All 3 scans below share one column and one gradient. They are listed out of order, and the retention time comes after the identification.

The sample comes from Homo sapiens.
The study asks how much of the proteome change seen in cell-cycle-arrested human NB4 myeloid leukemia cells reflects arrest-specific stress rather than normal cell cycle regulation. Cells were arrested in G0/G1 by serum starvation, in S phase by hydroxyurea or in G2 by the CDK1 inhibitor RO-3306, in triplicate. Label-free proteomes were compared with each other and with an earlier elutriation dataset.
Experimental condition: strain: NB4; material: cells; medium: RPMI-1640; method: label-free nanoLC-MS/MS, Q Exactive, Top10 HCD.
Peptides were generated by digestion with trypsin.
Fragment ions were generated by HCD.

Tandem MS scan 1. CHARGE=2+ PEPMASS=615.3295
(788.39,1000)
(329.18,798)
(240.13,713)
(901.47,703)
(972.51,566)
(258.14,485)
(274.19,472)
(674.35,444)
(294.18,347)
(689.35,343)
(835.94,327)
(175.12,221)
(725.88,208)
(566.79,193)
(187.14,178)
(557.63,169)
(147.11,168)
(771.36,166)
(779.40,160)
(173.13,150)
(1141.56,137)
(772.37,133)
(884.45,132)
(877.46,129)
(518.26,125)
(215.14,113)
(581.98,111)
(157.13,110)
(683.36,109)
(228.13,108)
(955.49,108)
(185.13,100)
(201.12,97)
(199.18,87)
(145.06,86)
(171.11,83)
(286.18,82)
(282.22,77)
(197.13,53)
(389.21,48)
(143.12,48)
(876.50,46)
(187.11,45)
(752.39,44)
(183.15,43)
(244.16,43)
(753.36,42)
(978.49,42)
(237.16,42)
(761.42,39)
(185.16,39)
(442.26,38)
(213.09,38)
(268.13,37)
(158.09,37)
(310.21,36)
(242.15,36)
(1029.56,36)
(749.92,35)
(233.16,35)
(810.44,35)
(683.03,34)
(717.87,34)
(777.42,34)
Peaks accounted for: 175.12 y1 +R; 274.19 y2 +V; 389.21 y3 +D; 518.26 y4 +E; 674.35 y6 +GV; 788.39 y7 +N; 901.47 y8 +L; 972.51 y9 +A; 145.06 b1 +[Carbamyl]-T; 258.14 b2 +I; 329.18 b3 +A; 442.26 b4 +L; 158.09 y1-NH3; 771.36 y7-NH3; 884.45 y8-NH3; 955.49 y9-NH3; 240.13 b2-H2O; 157.13 IA-CO internal; 185.13 IA internal; 228.13 LN internal
Rank 1: [Carbamyl]-TIALNGVEDVR
Assignment confidence: 0.99
Elution time: 79.9 minutes

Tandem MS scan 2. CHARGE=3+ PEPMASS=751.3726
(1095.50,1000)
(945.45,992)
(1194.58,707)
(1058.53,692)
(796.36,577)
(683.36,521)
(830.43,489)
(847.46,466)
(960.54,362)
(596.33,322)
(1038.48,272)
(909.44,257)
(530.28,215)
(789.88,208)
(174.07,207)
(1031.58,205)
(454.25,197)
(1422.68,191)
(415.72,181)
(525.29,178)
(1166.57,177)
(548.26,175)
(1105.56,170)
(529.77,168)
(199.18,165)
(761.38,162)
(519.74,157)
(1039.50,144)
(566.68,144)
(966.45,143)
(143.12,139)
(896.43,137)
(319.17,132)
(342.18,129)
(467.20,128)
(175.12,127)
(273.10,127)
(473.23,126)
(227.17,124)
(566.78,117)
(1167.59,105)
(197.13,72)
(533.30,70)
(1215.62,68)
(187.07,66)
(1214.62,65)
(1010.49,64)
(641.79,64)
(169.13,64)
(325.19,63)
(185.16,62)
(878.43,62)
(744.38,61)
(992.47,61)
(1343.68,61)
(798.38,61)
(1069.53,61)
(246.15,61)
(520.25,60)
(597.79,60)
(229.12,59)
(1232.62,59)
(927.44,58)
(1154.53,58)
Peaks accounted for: 175.12 y1 +R; 246.15 y2 +A; 454.25 y4 +HA; 525.29 y5 +A; 596.33 y6 +A; 683.36 y7 +S; 342.18 y7++; 830.43 y8 +F; 415.72 y8++; 945.45 y9 +D; 473.23 y9++; 1058.53 y10 +I; 529.77 y10++; 1214.62 y12 +GV; 1343.68 y13 +E; 796.36 b8; 909.44 b9 +L; 1038.48 b10 +E; 519.74 b10++; 1095.50 b11 +G; 548.26 b11++; 1194.58 b12 +V; 597.79 b12++; 1422.68 b14 +ID; 1039.50 b21++; 927.44 y9-H2O; 1010.49 a10; 1166.57 a12; 187.07 AD internal; 229.12 DL internal; 530.28 y10++ isotope; 1215.62 y12 isotope
Rank 1: [Gln->pyro-Glu]-QSRPGTADLEGVIDFSAAHAAR
Assignment confidence: 0.99
Elution time: 79.2 minutes

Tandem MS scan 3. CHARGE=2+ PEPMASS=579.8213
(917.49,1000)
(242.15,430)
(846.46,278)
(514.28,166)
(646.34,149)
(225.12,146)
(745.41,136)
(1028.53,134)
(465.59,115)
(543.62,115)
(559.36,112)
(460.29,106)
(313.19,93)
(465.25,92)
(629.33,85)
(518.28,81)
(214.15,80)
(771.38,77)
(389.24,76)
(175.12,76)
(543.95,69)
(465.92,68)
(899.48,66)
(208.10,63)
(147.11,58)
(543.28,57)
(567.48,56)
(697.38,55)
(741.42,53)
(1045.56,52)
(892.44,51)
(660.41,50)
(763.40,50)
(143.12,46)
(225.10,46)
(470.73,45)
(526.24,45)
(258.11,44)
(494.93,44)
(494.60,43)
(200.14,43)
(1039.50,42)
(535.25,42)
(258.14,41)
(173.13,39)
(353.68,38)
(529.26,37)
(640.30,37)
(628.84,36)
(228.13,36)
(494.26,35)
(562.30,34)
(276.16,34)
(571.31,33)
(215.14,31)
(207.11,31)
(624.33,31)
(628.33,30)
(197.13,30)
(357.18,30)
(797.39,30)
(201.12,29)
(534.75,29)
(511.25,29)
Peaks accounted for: 147.11 y1 +K; 276.16 y2 +Q[Deamidated]; 389.24 y3 +L; 518.28 y4 +E; 646.34 y5 +Q; 745.41 y6 +V; 846.46 y7 +T; 917.49 y8 +A; 1045.56 y9 +Q; 242.15 b2 +LQ; 313.19 b3 +A; 258.14 y2-H2O; 628.33 y5-H2O; 899.48 y8-H2O; 1028.53 y9-NH3; 514.28 y9-H2O++; 225.12 b2-NH3; 624.33 b6-NH3; 214.15 a2; 571.31 precursor-NH3++; 173.13 TV-CO internal; 200.14 VQ-CO internal; 201.12 TV internal; 228.13 VQ internal; 258.11 QE internal; 357.18 VQE internal
Rank 1: LQATVQELQ[Deamidated]K
Assignment confidence: 0.99
Elution time: 51.9 minutes